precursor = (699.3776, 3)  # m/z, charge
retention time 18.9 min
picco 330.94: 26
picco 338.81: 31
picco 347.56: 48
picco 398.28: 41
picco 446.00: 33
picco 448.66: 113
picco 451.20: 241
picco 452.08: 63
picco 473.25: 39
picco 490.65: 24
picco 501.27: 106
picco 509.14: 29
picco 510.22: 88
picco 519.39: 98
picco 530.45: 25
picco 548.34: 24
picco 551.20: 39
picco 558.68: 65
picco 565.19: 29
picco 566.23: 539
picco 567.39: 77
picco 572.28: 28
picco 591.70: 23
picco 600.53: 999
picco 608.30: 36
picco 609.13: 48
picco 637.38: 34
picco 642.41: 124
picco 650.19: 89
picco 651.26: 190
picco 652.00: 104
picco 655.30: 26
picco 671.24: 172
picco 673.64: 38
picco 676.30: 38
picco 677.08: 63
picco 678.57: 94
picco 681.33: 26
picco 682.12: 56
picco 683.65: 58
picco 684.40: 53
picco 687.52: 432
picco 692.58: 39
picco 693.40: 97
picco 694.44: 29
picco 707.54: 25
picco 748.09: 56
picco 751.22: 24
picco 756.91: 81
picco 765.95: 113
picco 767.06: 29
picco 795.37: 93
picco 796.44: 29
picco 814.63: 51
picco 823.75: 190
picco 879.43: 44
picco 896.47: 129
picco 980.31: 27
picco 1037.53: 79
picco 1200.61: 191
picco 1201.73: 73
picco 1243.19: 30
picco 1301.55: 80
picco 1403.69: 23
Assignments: 451.20 -> y1 +K(+304.21); 566.23 -> y2 +D; 795.37 -> y4 +TQ; 398.28 -> y4^2+; 896.47 -> y5 +T; 448.66 -> y5^2+; 558.68 -> y7^2+ +GY; 551.20 -> b2 +(+304.21)-FV; 650.19 -> b3 +V; 980.31 -> b7; 490.65 -> b7^2+; 1037.53 -> b8 +G; 519.39 -> b8^2+; 1200.61 -> b9 +Y; 600.53 -> b9^2+; 1301.55 -> b10 +T; 651.26 -> b10^2+; 765.95 -> b12^2+ +TQ; 823.75 -> b13^2+ +D; 548.34 -> y2-H2O; 676.30 -> y3-H2O; 510.22 -> b8-H2O^2+; 591.70 -> b9-H2O^2+; 642.41 -> b10-H2O^2+; 756.91 -> b12-H2O^2+; 567.39 -> y2 iso1; 796.44 -> y4 iso1; 1201.73 -> b9 iso1
Suggested sequence: (+304.21)-FVVGGDTGYTTQDK(+304.21) - almost certain
Mods: an iTRAQ 8-plex tag on the N-terminus and an iTRAQ 8-plex tag on K14; Molecular formula: C79[13C]14H146N22[15N]2O30; Monoisotopic mass: 2095.1047 Da; Explained intensity: 64%; Cleavages seen: 8 of 13; Source protein: Verprolin (VRP1, P37370); Taxon: Saccharomyces cerevisiae; Order not fixed by the main ion series: F1-V2, G4-T7, T11-Q12

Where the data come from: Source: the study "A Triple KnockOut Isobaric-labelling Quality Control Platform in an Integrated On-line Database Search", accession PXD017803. The biological source of the sample is Saccharomyces cerevisiae. Digestion was done with trypsin. The spectra were recorded with CID fragmentation. The fragment scans are low resolution (about ±0.5 m/z).